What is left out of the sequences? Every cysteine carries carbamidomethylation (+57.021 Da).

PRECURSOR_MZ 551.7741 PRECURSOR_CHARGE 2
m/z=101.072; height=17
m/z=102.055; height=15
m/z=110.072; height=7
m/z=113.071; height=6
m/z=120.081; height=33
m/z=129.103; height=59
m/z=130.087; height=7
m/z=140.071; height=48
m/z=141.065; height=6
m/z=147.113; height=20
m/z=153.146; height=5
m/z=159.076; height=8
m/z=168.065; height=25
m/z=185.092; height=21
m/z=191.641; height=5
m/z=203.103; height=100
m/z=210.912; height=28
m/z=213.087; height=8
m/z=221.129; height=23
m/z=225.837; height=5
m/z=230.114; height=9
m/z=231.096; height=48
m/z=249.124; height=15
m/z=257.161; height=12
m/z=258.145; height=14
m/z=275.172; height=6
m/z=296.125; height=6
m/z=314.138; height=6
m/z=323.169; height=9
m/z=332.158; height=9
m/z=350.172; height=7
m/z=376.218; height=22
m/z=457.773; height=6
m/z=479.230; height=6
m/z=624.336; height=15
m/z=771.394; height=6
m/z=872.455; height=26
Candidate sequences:
- TETFTFTQK (99%)
PTMs: none
Molecular formula: C50H75N11O17
Precursor mass error: -0.5 ppm
Matched intensity: 71%
Backbone bonds with an ion: 6 of 8
Observed mass: 1101.534 Da
Order taken from the database: T1-E2, T5-F6
Labelled peaks:
m/z=101.072; height=17; ion=Q immonium
m/z=102.055; height=15; ion=E immonium
m/z=110.072; height=7; ion=?
m/z=113.071; height=6; ion=?
m/z=120.081; height=33; ion=F immonium
m/z=129.103; height=59; ion=y1-H2O
m/z=130.087; height=7; ion=y1-NH3
m/z=140.071; height=48; ion=?
m/z=141.065; height=6; ion=?
m/z=147.113; height=20; ion=y1
m/z=153.146; height=5; ion=?
m/z=159.076; height=8; ion=?
m/z=168.065; height=25; ion=?
m/z=185.092; height=21; ion=?
m/z=191.641; height=5; ion=?
m/z=203.103; height=100; ion=a2
m/z=210.912; height=28; ion=?
m/z=213.087; height=8; ion=b2-H2O
m/z=221.129; height=23; ion=internal TF-CO
m/z=225.837; height=5; ion=?
m/z=230.114; height=9; ion=internal TQ
m/z=231.096; height=48; ion=b2
m/z=249.124; height=15; ion=internal TF
m/z=257.161; height=12; ion=y2-H2O
m/z=258.145; height=14; ion=y2-NH3
m/z=275.172; height=6; ion=y2
m/z=296.125; height=6; ion=?
m/z=314.138; height=6; ion=b3-H2O
m/z=323.169; height=9; ion=?
m/z=332.158; height=9; ion=internal TFT-H2O
m/z=350.172; height=7; ion=internal TFT
m/z=376.218; height=22; ion=y3
m/z=457.773; height=6; ion=?
m/z=479.230; height=6; ion=?
m/z=624.336; height=15; ion=y5
m/z=771.394; height=6; ion=y6
m/z=872.455; height=26; ion=y7

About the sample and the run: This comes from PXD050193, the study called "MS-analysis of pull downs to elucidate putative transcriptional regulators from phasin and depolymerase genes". The sample was sourced from Cupriavidus necator H16. Sample details: strain: Re2058/pCB113 (derived from H16); material: promoter pull-down eluate from crude protein extract; medium: mineral salts medium with canola oil and urea; treatment: promoter DNA pull-down. The protease here was trypsin. Data acquired on Q Exactive HF. Fragment peaks have been charge-reduced to 1+ wherever their charge could be determined.